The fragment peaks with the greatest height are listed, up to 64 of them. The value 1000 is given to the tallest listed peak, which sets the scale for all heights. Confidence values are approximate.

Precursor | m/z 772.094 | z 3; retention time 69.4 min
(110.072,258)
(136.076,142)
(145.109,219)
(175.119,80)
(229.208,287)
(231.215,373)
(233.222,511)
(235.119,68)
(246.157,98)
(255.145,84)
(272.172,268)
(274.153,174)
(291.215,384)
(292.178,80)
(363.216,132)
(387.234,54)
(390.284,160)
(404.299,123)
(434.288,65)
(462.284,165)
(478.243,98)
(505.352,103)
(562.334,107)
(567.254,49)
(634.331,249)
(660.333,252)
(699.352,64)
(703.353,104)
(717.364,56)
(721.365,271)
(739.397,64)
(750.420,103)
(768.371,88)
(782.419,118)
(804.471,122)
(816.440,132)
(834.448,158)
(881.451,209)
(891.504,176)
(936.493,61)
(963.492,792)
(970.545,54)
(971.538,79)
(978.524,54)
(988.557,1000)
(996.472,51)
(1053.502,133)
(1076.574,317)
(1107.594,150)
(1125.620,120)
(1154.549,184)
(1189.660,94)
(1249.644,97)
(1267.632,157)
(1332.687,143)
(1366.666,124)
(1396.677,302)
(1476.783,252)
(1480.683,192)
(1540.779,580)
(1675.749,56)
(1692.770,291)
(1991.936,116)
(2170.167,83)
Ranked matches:
1) (itraq4)-FAVGDSLEIIHPSGNQTIK(itraq4), probability 0.99
Calculated monoisotopic mass: 2313.2572 Da
Bond coverage: 15 of 18
Stretches of unproven order: G4-D5, G14-Q16
Annotated peaks: 110.072 is H immonium; 145.109 is intact tag; 235.119 is int HP; 291.215 is y1; 292.178 is b1; 363.216 is b2; 404.299 is y2; 434.288 is a3; 462.284 is b3; 505.352 is y3; 634.331 is b5; 703.353 is b6-H2O; 721.365 is b6; 804.471 is y6; 816.440 is b7-H2O; 834.448 is b7; 891.504 is y7; 963.492 is b8; 970.545 is y8-H2O; 971.538 is y8-NH3; 988.557 is y8; 1076.574 is b9; 1107.594 is y9-H2O; 1125.620 is y9; 1189.660 is b10
Further peaks fit a co-eluting peptide: (itraq4)-ELTGDIYFGEPR/2 at m/z 770.89, with 175.119 is y1; 272.172 is y2; 387.234 is b2; 660.333 is b5; 768.371 is y6; 881.451 is y7; 1053.502 is y9; 1154.549 is y10; 1267.632 is y11; 1366.666 is b11

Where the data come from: Source species: Neisseria gonorrhoeae. Conditions of this sample: material: cells; medium: GC agar; time: 20 h growth; extract: whole-cell lysate, tryptic peptides; itraq channels: reference strain ATCC 49226 (114) and three cephalosporin-resistant clinical isolates (115, 116, 117). enzyme=trypsin. Instrument | Q Exactive.